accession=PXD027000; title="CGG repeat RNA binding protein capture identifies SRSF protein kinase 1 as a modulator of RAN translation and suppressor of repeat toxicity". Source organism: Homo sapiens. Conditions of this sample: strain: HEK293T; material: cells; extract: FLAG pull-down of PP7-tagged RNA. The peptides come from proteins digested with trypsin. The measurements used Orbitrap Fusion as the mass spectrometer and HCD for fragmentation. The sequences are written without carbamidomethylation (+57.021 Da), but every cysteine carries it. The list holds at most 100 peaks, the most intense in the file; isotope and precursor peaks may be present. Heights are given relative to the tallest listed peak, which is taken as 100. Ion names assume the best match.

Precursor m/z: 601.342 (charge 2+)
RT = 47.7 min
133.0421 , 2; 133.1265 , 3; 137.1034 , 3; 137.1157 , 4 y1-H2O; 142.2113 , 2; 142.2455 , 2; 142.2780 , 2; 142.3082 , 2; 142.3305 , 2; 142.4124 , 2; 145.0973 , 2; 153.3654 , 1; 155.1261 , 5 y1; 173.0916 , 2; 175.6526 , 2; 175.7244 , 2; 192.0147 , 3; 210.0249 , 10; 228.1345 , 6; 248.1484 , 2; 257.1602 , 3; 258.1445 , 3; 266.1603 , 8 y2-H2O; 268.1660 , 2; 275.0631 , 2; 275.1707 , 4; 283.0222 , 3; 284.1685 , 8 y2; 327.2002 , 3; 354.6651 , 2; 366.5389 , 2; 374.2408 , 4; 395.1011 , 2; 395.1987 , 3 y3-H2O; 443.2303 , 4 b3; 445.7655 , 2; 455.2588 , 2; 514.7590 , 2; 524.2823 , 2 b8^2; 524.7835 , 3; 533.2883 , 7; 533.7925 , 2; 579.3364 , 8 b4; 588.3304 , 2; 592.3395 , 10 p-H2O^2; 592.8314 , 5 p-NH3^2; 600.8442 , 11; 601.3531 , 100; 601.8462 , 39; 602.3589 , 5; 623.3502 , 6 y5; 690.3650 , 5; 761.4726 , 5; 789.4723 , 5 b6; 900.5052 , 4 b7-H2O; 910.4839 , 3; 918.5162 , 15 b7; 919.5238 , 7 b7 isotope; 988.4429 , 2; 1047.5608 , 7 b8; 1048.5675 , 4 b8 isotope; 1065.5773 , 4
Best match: R(+10.01)FEK(+8.01)PLEEK(+8.01) (0.99)
Chemical formula: C35[13C]18H86N6[15N]8O16
Theoretical neutral mass: 1200.6713 Da
Intensity explained: 28%
Bond coverage: 5 of 8
Source protein: SERPINE1 mRNA-binding protein 1 (SERBP1, Q8NC51)
Protein positions: 137-145
Observed mass: 1200.669 Da
Stretches of unproven order: R1-E3, P5-L6